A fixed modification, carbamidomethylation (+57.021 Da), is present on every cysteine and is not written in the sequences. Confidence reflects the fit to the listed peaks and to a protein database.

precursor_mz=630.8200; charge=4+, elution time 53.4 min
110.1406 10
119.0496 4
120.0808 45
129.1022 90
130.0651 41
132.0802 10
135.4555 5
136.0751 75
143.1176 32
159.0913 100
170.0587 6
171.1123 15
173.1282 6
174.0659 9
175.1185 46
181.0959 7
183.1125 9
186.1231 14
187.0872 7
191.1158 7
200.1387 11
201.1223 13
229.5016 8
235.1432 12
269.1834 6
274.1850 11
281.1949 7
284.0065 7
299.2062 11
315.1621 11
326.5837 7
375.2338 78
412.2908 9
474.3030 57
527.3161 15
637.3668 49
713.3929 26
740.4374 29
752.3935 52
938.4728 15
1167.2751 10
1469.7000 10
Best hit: AGAVIDWPTEEGKEVWDYVTVR
How sure: highly likely, 90%
PTMs: none
Theoretical neutral mass: 2519.2333 Da
Error: +7.0 ppm
Bond coverage: 7 of 21
From protein: Retinoid-inducible serine carboxypeptidase (SCPEP1, Q9HB40)
Location: 25-46
Protein's organism: Homo sapiens
Residues the ladder does not order: A1-V15
Explained peaks:
159.0913 → Imm-W
375.2338 → y3
136.0751 → Imm-Y
474.3030 → y4
752.3935 → y6
637.3668 → y5
175.1185 → y1
143.1176 → internal-AV-CO
171.1123 → internal-AV
938.4728 → y7
186.1231 → internal-GK
201.1223 → internal-VT
274.1850 → y2
183.1125 → internal-VT-H2O
173.1282 → internal-VT-CO

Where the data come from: Source species: Homo sapiens. Spectra were acquired by HCD fragmentation.